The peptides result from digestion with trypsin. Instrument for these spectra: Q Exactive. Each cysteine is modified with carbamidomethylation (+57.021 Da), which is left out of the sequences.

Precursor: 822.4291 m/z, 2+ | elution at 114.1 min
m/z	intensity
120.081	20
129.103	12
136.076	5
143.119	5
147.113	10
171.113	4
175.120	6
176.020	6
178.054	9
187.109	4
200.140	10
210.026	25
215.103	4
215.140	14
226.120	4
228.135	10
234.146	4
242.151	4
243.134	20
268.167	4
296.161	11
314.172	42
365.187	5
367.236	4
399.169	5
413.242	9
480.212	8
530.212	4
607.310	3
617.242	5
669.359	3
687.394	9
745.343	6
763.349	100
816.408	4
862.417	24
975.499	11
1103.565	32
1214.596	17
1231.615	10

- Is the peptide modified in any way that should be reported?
  Nope.

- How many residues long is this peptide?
  The peptide is 15 residues long.

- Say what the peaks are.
  y1-H2O+: 129.103
internal AV-CO: 143.119
y1+: 147.113
internal AV: 171.113
internal VQ-CO: 200.140
a2+: 215.140
internal VQ: 228.135
y2+: 234.146
internal GAI: 242.151
b2+: 243.134
b3-H2O+: 296.161
b3+: 314.172
y3+: 365.187
internal PWD: 399.169
b4+: 413.242
y4+: 480.212
internal PWDM: 530.212
y11-H2O++: 607.310
internal PWDMS: 617.242
b7+: 669.359
y6-H2O+: 745.343
y6+: 763.349
y7+: 862.417
y8+: 975.499
y10+: 1103.565
y11-NH3+: 1214.596
y11+: 1231.615

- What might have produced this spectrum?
  ELAVQGAIVPWDMSK - 0.99

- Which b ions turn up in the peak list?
  b2, b3, b4 and b7.